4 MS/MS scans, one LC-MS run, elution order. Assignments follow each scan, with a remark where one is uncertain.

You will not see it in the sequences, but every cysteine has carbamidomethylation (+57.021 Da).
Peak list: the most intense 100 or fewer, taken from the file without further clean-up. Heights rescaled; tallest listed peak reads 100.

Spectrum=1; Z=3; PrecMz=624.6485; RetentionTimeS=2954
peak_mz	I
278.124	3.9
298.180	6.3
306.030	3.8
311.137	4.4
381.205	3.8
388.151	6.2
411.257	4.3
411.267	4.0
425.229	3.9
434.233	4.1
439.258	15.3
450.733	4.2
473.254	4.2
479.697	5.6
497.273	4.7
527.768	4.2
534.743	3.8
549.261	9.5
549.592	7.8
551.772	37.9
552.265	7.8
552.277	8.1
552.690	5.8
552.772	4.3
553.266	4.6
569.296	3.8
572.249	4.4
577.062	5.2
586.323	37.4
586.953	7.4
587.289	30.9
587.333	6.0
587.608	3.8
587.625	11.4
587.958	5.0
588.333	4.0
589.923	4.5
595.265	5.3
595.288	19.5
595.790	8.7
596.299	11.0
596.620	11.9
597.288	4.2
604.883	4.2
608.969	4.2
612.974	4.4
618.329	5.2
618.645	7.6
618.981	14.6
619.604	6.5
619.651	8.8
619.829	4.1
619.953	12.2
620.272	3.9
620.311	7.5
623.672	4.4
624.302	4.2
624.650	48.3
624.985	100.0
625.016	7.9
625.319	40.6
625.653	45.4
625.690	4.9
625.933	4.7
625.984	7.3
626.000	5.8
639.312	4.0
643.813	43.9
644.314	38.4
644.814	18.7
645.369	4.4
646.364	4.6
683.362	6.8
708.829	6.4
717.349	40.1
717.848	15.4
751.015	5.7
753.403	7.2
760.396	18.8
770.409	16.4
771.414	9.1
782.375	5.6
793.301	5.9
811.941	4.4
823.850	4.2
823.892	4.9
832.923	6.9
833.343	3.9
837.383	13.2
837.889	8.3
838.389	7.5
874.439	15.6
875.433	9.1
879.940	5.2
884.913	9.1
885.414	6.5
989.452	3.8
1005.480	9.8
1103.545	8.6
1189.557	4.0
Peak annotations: 439.258 = b4, 549.261 = y14^3+, 549.592 = y14^3+ isotope, 551.772 = y9^2+, 552.277 = y9^2+ isotope, 586.323 = b5, 586.953 = y15^3+, 595.288 = y10^2+, 595.790 = y10^2+ isotope, 618.645 = precursor-H2O^3+, 618.981 = precursor-NH3^3+, 624.650 = precursor^3+, 624.985 = precursor^3+ isotope, 625.319 = precursor^3+ 2nd isotope, 625.653 = precursor^3+ 3rd isotope, 643.813 = y11^2+, 644.314 = y11^2+ isotope, 644.814 = y11^2+ 2nd isotope, 645.369 = y5, 708.829 = y12-NH3^2+, 717.349 = y12^2+, 717.848 = y12^2+ isotope, 760.396 = y6, 770.409 = b7, 771.414 = b7 isotope, 874.439 = y7, 879.940 = y15^2+, 1005.480 = y8, 1189.557 = y10
Sequences that fit:
- LIT[-18.0106]EFPSPMNDKNEVR (60%)
- LITE[-18.0106]FPSPMNDKNEVR (30%)
The site of the modification is ambiguous.

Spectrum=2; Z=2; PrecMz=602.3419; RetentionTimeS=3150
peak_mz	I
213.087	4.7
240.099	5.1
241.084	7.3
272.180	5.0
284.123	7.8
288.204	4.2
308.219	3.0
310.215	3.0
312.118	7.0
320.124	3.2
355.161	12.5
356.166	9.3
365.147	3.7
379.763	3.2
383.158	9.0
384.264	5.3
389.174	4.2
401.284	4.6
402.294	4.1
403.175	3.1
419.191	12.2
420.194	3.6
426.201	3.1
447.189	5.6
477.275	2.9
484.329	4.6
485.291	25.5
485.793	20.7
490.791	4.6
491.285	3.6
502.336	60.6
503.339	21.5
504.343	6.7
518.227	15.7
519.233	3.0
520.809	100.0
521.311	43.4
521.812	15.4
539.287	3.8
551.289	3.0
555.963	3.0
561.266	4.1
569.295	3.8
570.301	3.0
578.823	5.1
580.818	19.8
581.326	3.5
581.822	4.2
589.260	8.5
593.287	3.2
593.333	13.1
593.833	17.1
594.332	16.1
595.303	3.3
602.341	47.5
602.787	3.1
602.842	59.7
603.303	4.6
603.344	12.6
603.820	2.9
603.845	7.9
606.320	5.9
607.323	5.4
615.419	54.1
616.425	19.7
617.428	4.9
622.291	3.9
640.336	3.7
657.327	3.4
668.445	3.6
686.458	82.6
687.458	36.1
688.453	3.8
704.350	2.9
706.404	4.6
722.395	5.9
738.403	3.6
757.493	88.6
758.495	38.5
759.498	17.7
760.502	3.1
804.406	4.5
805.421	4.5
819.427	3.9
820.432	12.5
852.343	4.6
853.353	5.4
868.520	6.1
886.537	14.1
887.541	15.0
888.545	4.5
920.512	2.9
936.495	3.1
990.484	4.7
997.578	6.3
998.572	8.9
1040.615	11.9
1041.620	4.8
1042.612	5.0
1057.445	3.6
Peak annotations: 213.087 = int T[-18.0106]E, 284.123 = int AT[-18.0106]E, 288.204 = y2, 355.161 = int AT[-18.0106]EA, 384.264 = y3-NH3, 401.284 = y3, 419.191 = a4, 420.194 = a4 isotope, 447.189 = b4, 484.329 = y4-H2O, 485.291 = y9^2+, 485.793 = y9^2+ isotope, 502.336 = y4, 503.339 = y4 isotope, 504.343 = y4 2nd isotope, 518.227 = b5, 519.233 = b5 isotope, 520.809 = y10^2+, 521.311 = y10^2+ isotope, 521.812 = y10^2+ 2nd isotope, 561.266 = a6, 589.260 = b6, 593.333 = precursor-H2O^2+, 593.833 = precursor-NH3^2+, 594.332 = precursor-NH3^2+ isotope, 602.341 = precursor^2+, 602.842 = precursor^2+ isotope, 603.344 = precursor^2+ 2nd isotope, 603.845 = precursor^2+ 3rd isotope, 615.419 = y5, 616.425 = y5 isotope, 617.428 = y5 2nd isotope, 668.445 = y6-H2O, 686.458 = y6, 687.458 = y6 isotope, 757.493 = y7, 758.495 = y7 isotope, 759.498 = y7 2nd isotope, 760.502 = y7 3rd isotope, 868.520 = y8-H2O, 886.537 = y8, 887.541 = y8 isotope, 888.545 = y8 2nd isotope, 1040.615 = y10, 1041.620 = y10 isotope
Sequences that fit:
- YAT[-18.0106]EAAITILR (90%)

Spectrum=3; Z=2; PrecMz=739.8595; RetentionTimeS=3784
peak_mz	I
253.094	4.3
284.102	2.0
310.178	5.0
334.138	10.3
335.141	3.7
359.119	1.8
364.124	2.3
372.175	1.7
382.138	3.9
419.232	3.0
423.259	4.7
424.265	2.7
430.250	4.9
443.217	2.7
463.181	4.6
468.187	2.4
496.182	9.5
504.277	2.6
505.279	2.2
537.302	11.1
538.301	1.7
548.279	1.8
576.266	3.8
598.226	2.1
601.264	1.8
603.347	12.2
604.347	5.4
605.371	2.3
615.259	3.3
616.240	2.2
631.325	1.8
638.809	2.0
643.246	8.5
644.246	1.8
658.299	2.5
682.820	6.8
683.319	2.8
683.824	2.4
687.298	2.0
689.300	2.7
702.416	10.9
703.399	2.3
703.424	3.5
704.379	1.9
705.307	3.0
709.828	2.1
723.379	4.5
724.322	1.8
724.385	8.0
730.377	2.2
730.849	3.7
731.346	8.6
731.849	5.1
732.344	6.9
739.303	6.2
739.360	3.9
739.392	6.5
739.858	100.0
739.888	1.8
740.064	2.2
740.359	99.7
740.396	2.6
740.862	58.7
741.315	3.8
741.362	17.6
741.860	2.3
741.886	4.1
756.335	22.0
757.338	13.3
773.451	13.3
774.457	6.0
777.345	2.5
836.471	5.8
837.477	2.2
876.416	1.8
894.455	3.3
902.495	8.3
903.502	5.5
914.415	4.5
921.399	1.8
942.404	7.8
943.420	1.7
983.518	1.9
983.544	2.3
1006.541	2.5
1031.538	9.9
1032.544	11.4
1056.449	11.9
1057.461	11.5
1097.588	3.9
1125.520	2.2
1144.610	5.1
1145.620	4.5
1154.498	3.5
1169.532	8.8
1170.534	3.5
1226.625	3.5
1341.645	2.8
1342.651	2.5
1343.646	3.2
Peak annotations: nothing assigned
Sequences that fit: unidentified

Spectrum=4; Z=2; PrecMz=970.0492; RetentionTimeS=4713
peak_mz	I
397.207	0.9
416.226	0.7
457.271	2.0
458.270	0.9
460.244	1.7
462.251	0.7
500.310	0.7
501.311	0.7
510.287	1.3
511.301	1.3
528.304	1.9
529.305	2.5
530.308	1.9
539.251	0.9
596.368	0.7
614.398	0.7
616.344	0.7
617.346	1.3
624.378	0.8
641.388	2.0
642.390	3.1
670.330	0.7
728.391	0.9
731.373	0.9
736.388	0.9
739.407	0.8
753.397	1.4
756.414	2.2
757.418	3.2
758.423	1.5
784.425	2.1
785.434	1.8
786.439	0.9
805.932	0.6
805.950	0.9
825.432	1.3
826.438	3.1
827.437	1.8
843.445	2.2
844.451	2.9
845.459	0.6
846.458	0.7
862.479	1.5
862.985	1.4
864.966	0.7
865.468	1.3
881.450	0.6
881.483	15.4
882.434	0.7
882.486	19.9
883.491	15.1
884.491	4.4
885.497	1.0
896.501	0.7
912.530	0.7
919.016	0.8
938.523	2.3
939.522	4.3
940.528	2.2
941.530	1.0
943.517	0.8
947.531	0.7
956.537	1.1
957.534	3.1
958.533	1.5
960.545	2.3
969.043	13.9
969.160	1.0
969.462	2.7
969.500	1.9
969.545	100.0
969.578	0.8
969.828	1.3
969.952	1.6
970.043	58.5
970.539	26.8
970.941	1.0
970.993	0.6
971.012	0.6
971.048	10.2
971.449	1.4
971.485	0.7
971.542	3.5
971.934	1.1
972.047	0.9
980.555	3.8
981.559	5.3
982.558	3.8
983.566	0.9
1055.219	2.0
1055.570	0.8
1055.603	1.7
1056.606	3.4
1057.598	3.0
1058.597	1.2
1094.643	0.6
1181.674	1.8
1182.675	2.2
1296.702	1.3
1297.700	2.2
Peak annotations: nothing assigned
Sequences that fit: no reliable match

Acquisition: Sample source (organism): Adineta vaga. Soluble protein extraction by Dounce lysis, dialysis, FASP tryptic digestion, nanoUHPLC (C18 25 cm) on timsTOF Pro (Bruker) nanoLC-MS/MS. Sample conditions: material: whole animal soluble protein extract. Digestion was done with trypsin. Run on timsTOF Pro.